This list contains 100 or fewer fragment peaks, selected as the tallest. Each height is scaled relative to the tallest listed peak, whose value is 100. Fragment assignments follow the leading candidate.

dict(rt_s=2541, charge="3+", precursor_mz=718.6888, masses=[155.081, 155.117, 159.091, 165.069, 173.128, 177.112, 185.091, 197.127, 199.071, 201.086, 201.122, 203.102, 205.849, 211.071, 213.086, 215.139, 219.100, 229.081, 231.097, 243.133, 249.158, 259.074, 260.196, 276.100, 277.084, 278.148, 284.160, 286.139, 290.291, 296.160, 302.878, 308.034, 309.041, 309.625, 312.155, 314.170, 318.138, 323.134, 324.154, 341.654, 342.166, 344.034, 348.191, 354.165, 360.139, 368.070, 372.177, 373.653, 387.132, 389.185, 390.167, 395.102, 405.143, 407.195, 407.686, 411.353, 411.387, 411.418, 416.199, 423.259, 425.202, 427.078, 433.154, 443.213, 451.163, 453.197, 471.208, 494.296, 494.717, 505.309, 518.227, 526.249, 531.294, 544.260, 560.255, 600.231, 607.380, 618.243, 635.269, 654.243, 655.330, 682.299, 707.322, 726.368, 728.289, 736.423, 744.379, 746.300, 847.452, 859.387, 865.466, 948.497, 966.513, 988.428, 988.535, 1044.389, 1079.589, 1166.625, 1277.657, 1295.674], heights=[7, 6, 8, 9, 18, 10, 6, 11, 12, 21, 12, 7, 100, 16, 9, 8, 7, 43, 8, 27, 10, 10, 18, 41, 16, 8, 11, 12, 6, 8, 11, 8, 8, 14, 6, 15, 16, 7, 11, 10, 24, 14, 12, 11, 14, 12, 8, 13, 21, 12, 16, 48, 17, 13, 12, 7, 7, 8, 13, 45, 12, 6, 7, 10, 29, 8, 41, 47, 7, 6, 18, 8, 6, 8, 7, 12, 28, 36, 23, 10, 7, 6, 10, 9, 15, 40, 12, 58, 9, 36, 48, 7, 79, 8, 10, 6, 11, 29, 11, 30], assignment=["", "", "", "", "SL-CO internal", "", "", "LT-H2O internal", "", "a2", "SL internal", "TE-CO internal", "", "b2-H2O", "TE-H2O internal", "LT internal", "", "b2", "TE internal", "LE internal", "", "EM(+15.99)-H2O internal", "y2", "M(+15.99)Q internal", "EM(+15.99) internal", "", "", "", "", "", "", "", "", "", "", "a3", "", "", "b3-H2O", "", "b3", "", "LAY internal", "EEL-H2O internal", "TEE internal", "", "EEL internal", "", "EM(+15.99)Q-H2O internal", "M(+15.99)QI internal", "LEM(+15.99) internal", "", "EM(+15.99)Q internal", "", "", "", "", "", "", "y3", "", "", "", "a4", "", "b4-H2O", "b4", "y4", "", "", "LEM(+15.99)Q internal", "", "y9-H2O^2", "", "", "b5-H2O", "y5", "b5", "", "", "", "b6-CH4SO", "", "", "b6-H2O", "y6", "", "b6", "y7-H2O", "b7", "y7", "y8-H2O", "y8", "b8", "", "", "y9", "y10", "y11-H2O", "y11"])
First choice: (+42.01)-ADLEM(+15.99)QIESLTEELAYLK, probability 0.75; or anything else, probability 0.25

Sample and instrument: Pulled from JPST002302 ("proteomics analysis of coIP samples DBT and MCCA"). This one is from Mus musculus. Experimental condition: treatment: anti-MCCA antibody pull-down. Peptides were produced with trypsin as the protease. Spectra from Q Exactive, fragmentation method HCD.